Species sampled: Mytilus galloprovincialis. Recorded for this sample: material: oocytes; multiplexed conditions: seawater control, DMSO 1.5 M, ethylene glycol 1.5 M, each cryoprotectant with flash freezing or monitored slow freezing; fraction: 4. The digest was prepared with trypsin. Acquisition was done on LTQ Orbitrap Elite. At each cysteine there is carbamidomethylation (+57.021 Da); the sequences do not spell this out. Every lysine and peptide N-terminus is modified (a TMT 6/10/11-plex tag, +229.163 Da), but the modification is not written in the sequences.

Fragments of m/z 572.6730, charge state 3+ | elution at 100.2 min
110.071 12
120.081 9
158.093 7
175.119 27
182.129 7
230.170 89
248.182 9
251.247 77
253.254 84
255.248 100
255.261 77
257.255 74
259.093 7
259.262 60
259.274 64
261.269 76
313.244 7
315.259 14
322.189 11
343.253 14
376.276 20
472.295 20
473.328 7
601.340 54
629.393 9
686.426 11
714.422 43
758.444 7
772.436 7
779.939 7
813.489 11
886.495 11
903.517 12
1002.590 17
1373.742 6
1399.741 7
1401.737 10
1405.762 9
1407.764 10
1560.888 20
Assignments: y1 +R = 175.119; y5 = 903.517; y6 +V = 1002.590; b1 +I = 343.253; b2 +E = 472.295; b3 +E = 601.340; b4 +L = 714.422; b5 +V = 813.489; y1-17 = 158.093; y3-17 = 629.393; y5-17 = 886.495; a1 = 315.259; a4 = 686.426; intact tag = 230.170
Candidate sequences:
1) IEELVQENKR (99%)
Modifications: only the fixed ones; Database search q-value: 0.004; Neutral mass: 1714.997 Da; Peptide ends: one end was not made by the enzyme